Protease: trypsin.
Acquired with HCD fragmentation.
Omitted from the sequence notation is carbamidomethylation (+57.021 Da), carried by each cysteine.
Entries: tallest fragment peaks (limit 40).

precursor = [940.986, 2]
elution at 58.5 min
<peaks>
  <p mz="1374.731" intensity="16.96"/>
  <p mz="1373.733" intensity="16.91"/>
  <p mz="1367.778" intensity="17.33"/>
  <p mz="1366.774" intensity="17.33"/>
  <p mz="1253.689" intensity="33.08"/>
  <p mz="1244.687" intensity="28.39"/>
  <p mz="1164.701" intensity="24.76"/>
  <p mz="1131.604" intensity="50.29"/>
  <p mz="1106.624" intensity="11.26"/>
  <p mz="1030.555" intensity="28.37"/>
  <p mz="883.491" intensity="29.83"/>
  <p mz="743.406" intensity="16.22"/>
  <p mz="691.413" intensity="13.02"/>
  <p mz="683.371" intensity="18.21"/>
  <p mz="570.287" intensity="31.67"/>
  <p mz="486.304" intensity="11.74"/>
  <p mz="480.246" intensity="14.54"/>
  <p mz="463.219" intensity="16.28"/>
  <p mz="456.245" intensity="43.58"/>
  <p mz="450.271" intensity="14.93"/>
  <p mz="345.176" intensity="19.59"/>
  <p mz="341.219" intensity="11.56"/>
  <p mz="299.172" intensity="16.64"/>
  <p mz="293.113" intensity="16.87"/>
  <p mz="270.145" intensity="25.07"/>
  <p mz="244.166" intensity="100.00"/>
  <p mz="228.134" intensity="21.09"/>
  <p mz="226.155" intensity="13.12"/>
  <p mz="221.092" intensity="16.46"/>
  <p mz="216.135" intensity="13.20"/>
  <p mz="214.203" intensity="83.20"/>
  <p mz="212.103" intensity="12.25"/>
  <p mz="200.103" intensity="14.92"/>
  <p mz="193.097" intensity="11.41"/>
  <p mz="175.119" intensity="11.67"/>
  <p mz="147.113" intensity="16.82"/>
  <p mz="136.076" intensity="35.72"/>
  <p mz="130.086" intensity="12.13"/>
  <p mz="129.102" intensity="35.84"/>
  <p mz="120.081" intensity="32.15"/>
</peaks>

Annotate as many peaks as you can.
147.113,y1
244.166,y2
456.245,y4
570.287,y5
683.371,y6
883.491,y8
1030.555,y9
1131.604,y10
1244.687,y11
1373.733,y12
345.176,b4
129.102,y1-H2O
130.086,y1-NH3
226.155,y2-H2O
270.145,b3-H2O
193.097,internal GY-CO
212.103,internal NP
221.092,internal GY
228.134,internal LN
293.113,internal YE
341.219,internal LLN
463.219,internal LGYE
120.081,F immonium
136.076,Y immonium
1374.731,y12 13C

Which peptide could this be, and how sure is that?
SSLGYEITFSLLNPDPK
Posterior probability: 0.99

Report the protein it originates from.
GPI-anchor transamidase component PIGS (PIGS, Q96S52, Homo sapiens), residues 223 to 239.